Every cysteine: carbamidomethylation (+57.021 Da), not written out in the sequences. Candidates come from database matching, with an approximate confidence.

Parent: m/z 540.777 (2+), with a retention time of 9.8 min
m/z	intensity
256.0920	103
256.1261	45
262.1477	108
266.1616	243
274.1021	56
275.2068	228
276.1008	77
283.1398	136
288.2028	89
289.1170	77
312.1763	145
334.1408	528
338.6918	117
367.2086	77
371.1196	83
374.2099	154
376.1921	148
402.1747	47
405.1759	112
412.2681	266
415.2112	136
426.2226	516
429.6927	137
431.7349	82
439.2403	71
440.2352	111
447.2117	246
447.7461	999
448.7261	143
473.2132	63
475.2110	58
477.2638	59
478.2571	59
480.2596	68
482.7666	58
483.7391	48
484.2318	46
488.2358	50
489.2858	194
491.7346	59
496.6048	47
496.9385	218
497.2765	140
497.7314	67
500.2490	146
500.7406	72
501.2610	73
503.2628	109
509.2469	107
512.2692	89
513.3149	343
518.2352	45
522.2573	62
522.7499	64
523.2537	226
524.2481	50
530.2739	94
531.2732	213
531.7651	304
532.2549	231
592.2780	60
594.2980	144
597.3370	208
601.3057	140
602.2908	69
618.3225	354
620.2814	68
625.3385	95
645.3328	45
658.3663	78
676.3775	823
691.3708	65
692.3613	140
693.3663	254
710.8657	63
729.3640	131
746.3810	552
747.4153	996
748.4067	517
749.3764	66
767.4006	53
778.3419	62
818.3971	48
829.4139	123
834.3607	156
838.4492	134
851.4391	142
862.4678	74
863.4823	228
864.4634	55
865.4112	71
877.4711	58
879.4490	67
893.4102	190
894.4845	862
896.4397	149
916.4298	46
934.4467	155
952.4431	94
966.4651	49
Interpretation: GEFAYTHKK [99%]
Mods: none | Formula: C50H73N13O14 | Matched intensity: 40% | Protein's organism: Myxococcus xanthus | Order not shown by the fragments: none
Fragment ions:
275.2068  y2
334.1408  b3
338.6918  y5²⁺
367.2086  int THK
374.2099  y6²⁺
402.1747  int YTH
405.1759  b4
412.2681  y3
447.7461  y7²⁺
473.2132  int AYTH
503.2628  y8-H2O²⁺
512.2692  y8²⁺
513.3149  y4
530.2739  int YTHK
531.7651  prec-H2O²⁺
658.3663  y5-H2O
676.3775  y5
747.4153  y6
894.4845  y7
916.4298  b8-H2O
934.4467  b8
Likely also present: STM[+15.9949]QELNSR/2 at m/z 541.25, with y3 376.1921, y5 618.3225, y6 746.3810, y7 893.4102

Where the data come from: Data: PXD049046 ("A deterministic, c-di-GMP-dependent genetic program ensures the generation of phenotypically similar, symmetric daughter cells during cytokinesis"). This sample is of Myxococcus xanthus origin. Recorded for this sample: material: cells; treatment: biotin 100 µM and cephalexin 35 µg/ml; time: 4 h; medium: 1% CTT liquid medium; extract: streptavidin enrichment of biotinylated proteins, on-bead tryptic digest. Protein cleavage by trypsin. The mass spectrometer used was Orbitrap Exploris 480, with HCD as the fragmentation method.